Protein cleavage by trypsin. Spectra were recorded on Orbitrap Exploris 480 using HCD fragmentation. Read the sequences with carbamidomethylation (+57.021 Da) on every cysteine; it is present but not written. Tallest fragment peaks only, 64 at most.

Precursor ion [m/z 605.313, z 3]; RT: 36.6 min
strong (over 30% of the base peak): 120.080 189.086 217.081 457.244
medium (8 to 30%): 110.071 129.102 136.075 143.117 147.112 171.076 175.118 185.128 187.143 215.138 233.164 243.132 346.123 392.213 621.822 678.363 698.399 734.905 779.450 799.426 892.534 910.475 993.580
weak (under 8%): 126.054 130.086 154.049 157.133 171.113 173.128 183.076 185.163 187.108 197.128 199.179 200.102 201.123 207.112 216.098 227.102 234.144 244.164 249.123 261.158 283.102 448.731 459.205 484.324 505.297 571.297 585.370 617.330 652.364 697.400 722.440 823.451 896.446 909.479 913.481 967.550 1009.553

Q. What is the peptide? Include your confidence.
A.
1. SEELLTLDPEEINRR 99%

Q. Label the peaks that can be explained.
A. y1+ +R at 175.118; y7+ at 913.481; y7++ at 457.244; y9++ +LD at 571.297; y10++ +T at 621.822; y11++ +L at 678.363; y12++ +L at 734.905; y13++ +E at 799.426; b2+ +SE at 217.081; b3+ +E at 346.123; b4+ +L at 459.205; y7-NH3+ at 896.446; y7-NH3++ at 448.731; a2+ at 189.086; internal-LT-CO at 187.143; internal-LT-H2O at 197.128; internal-LT at 215.138; internal-PE at 227.102; internal-EL at 243.132

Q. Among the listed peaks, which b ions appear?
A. b2, b3 and b4.